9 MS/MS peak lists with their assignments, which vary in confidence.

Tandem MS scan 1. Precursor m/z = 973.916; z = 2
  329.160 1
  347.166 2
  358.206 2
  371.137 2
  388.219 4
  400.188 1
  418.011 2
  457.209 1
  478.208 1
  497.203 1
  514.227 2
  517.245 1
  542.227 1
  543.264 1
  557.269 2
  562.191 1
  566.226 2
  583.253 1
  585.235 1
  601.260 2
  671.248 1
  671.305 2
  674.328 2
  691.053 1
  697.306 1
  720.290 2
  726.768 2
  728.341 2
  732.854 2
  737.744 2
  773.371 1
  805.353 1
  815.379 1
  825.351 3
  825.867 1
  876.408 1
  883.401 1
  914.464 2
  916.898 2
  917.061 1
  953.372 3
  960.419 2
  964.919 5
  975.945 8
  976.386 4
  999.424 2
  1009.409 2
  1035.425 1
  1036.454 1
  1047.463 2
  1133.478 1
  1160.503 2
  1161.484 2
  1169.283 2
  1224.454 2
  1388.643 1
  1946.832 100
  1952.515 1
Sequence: NPSSAGSWNSGSSGPGSTGN(-17.03)R (confidence 0.35)
Marked peaks: 329.160 y(3), 517.245 y(5), 671.305 y(7), 728.341 y(8), 815.379 y(9), 1160.503 y(13), 916.898 y(20)++, 457.209 b(5), 514.227 b(6), 601.260 b(7), 497.203 b(6)-NH3, 583.253 b(7)-H2O, 964.919 precursor-H2O++, 1946.832 precursor

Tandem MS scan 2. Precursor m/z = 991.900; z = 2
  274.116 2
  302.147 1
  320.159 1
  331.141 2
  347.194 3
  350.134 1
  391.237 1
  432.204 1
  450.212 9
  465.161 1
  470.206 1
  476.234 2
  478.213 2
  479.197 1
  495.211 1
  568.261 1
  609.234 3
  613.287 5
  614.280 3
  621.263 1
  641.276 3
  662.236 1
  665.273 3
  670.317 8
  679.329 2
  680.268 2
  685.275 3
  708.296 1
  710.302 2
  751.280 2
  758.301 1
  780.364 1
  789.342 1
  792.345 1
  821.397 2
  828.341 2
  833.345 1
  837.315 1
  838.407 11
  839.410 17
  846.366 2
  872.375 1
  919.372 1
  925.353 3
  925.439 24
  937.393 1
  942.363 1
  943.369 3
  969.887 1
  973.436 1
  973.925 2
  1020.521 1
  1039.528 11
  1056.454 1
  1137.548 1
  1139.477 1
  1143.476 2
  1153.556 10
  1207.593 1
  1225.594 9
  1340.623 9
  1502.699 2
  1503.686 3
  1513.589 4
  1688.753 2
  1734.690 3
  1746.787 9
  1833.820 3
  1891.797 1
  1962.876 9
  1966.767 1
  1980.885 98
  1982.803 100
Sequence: FTAVEDQYYC(+57.02)VDC(+57.02)YK with a sodium ion in place of a proton (+21.982 Da); the site is not settled (confidence 0.35)
Marked peaks: 470.206 y(3), 1734.690 y(13), 320.159 b(3), 685.275 b(6), 1139.477 b(9), 1513.589 b(12), 302.147 b(3)-H2O

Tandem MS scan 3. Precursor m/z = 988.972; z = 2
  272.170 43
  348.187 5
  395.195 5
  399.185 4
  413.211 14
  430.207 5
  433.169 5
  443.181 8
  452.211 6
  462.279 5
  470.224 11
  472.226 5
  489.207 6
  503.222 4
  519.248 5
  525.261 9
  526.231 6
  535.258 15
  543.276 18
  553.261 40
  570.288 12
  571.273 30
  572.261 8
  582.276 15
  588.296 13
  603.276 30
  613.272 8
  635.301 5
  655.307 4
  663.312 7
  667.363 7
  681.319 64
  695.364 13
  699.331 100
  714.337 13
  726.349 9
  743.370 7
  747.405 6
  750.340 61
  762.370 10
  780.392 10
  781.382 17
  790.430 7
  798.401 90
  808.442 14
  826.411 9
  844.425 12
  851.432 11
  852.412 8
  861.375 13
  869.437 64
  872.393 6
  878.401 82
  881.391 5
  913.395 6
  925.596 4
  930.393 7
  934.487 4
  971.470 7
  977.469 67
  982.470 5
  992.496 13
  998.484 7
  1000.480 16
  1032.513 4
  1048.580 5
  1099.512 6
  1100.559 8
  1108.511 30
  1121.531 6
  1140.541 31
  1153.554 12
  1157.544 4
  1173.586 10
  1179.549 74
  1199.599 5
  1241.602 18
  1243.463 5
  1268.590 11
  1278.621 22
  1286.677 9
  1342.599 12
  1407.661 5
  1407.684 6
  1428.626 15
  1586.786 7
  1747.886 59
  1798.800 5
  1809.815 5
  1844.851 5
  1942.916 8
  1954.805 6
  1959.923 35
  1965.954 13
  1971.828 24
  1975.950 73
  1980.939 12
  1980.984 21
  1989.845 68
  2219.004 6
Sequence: (+26.02)-IGTDGTQVAMVQFTDDPR (confidence 0.75)
Marked peaks: 272.170 y(2), 603.276 y(5), 750.340 y(6), 878.401 y(7), 977.469 y(8), 1108.511 y(9), 1179.549 y(10), 1278.621 y(11), 470.224 b(5), 571.273 b(6), 699.331 b(7), 798.401 b(8), 869.437 b(9), 1000.480 b(10), 861.375 y(7)-NH3, 395.195 b(4)-H2O, 452.211 b(5)-H2O, 553.261 b(6)-H2O, 681.319 b(7)-H2O, 780.392 b(8)-H2O, 851.432 b(9)-H2O, 852.412 b(9)-NH3, 982.470 b(10)-H2O, 543.276 a(6)

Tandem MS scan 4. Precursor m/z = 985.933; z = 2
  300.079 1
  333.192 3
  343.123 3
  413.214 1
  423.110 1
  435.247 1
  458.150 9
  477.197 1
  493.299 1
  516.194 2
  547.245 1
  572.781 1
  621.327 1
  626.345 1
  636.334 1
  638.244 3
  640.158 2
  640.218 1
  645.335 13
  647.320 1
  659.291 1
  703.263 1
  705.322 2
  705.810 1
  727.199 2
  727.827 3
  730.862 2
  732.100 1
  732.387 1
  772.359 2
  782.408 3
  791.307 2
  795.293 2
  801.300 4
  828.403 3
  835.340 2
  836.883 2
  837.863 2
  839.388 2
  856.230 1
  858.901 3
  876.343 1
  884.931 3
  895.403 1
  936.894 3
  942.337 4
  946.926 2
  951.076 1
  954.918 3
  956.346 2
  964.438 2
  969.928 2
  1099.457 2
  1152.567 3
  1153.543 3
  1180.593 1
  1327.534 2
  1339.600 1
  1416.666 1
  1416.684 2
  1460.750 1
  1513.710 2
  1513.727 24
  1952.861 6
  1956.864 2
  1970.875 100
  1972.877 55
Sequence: (+26.02)-NDSDPTYGQQGHPNTWK (confidence 0.85)
Marked peaks: 333.192 y(2), 645.335 y(5), 782.408 y(6), 1152.567 y(10), 1416.666 y(12), 1513.727 y(13), 343.123 b(3), 458.150 b(4), 876.343 b(8), 638.244 b(6)-H2O, 801.300 b(7)-H2O, 1970.875 precursor, 477.197 int(DPTY)

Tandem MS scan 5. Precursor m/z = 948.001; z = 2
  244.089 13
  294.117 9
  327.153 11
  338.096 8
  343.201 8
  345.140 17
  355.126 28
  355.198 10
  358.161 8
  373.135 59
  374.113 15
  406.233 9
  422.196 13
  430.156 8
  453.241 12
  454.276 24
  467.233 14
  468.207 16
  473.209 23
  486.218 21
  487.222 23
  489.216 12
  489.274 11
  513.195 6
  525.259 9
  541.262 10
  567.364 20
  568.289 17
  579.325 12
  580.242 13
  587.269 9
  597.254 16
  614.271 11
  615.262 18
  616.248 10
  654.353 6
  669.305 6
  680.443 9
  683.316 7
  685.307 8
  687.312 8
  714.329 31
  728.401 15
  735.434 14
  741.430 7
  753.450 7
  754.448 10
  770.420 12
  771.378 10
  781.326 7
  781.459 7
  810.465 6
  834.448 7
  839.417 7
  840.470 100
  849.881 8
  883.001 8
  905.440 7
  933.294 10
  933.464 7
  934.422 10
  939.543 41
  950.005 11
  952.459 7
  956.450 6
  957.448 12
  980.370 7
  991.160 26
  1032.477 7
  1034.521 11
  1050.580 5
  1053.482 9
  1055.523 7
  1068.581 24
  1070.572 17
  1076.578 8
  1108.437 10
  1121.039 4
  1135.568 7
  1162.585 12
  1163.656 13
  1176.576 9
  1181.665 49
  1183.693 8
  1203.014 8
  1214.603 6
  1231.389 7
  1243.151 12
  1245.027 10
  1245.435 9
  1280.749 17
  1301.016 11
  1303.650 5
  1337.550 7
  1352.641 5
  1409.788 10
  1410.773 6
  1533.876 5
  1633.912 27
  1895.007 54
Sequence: ENQ(+0.98)LEVLEVSWLHGLK (confidence 0.75); EN(+0.98)QLEVLEVSWLHGLK (confidence 0.20)
These differ only in where the modification sits.
Marked peaks (best match): 454.276 y(4), 567.364 y(5), 840.470 y(7), 939.543 y(8), 1068.581 y(9), 1181.665 y(10), 1280.749 y(11), 1409.788 y(12), 244.089 b(2), 373.135 b(3), 486.218 b(4), 615.262 b(5), 714.329 b(6), 956.450 b(8), 1055.523 b(9), 1050.580 y(9)-H2O, 1163.656 y(10)-H2O, 1633.912 y(14)-H2O, 355.126 b(3)-H2O, 468.207 b(4)-H2O, 597.254 b(5)-H2O, 345.140 a(3), 587.269 a(5)

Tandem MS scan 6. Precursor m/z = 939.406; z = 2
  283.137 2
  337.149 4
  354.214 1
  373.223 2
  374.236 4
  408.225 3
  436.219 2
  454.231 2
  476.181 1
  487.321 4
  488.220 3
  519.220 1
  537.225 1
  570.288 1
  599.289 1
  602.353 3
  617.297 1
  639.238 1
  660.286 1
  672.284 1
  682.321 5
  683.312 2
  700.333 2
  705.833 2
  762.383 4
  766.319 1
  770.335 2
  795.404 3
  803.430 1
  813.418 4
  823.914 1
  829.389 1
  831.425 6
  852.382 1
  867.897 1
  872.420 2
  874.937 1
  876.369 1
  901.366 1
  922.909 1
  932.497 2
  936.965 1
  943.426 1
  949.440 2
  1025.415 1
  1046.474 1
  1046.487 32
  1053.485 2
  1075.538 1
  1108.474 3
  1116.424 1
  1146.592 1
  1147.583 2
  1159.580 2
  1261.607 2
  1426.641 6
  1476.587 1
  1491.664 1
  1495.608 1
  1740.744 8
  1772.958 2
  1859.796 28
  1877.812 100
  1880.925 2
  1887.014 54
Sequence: HPEC(+57.02)FVC(+57.02)ADC(+57.02)N(+0.98)LNLK (confidence 0.65)
Marked peaks: 374.236 y(3), 487.321 y(4), 602.353 y(5), 762.383 y(6), 1108.474 y(9), 1740.744 y(14), 770.335 b(6), 1116.424 b(9), 1877.812 precursor

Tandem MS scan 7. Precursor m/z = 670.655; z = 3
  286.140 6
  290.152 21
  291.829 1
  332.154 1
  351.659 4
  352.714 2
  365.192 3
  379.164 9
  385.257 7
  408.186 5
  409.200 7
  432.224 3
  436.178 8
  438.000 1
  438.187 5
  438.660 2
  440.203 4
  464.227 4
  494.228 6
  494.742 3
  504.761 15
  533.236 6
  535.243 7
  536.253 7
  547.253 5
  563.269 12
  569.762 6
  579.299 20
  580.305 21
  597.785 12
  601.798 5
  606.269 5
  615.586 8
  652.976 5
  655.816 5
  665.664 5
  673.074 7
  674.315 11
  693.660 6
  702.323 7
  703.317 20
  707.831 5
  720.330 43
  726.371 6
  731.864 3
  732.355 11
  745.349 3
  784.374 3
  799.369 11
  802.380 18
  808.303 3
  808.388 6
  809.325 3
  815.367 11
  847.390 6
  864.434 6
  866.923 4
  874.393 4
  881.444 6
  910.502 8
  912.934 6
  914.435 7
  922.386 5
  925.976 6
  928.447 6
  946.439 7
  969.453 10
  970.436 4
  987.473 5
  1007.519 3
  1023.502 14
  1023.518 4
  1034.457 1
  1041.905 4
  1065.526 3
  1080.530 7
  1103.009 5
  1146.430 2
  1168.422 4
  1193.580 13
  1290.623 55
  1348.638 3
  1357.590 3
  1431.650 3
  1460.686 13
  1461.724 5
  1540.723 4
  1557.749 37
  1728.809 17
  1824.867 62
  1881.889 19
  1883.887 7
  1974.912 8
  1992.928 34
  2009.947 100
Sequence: QGPP(+15.99)GPP(+15.99)GPP(+15.99)GP(+15.99)PSFP(+15.99)GPHR (confidence 0.65)
Marked peaks: 579.299 y(5), 290.152 y(5)++, 726.371 y(6), 1023.502 y(9), 1080.530 y(10), 1193.580 y(11), 1290.623 y(12), 674.315 y(13)++, 1460.686 y(14), 1557.749 y(15), 1824.867 y(18), 912.934 y(18)++, 1881.889 y(19), 720.330 b(8), 1431.650 b(15), 1540.723 y(15)-NH3, 379.164 b(4)-NH3, 436.178 b(5)-NH3, 533.236 b(6)-NH3, 702.323 b(8)-H2O, 703.317 b(8)-NH3, 799.369 b(9)-H2O, 969.453 b(11)-H2O, 970.436 b(11)-NH3, 2009.947 precursor

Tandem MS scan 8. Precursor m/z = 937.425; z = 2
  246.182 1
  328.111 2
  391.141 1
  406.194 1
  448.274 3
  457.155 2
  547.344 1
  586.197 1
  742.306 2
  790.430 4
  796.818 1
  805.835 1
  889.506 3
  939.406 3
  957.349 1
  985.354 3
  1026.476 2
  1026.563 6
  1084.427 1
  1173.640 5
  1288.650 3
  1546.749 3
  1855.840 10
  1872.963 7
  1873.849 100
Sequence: D(-18.01)TEEEDFHVDQVTTVK (confidence 0.40); DT(-18.01)EEEDFHVDQVTTVK (confidence 0.40); DTE(-18.01)EEDFHVDQVTTVK (confidence 0.10)
These differ only in where the modification sits.
Marked peaks (best match): 246.182 y(2), 448.274 y(4), 547.344 y(5), 790.430 y(7), 889.506 y(8), 1026.563 y(9), 1173.640 y(10), 1288.650 y(11), 1546.749 y(13), 328.111 b(3), 457.155 b(4), 586.197 b(5), 985.354 b(8), 1084.427 b(9), 805.835 b(14)-H2O++, 1873.849 precursor

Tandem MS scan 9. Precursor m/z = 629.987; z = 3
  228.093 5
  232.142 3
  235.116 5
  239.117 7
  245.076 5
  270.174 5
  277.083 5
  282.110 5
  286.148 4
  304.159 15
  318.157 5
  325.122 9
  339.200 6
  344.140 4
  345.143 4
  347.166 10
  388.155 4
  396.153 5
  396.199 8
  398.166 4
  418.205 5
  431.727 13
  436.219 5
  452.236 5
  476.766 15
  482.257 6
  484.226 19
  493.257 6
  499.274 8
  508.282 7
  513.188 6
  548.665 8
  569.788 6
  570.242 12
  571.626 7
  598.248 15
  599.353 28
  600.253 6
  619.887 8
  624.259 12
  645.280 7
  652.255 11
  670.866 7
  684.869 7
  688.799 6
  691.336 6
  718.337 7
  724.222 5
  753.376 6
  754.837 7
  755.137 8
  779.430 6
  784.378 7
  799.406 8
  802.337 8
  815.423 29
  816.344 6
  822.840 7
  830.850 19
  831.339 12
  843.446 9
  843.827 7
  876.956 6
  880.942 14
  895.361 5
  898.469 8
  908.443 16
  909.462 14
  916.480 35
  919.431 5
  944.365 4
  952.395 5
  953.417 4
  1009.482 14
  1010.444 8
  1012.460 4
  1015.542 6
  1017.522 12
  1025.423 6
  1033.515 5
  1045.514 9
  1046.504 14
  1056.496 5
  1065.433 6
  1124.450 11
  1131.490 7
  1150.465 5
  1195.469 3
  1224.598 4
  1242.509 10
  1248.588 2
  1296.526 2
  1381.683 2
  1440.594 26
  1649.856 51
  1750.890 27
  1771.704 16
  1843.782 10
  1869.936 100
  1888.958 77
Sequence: unknown

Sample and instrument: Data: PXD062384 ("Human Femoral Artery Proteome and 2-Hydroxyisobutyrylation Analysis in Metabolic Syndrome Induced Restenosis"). Derived from Homo sapiens. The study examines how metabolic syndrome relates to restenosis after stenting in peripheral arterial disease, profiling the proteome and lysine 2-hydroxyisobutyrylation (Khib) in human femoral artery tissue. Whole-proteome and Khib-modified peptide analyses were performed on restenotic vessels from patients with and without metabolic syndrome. enzyme=trypsin. Run on timsTOF Pro. Where isotope peaks gave a fragment's charge, it was converted to its singly charged m/z.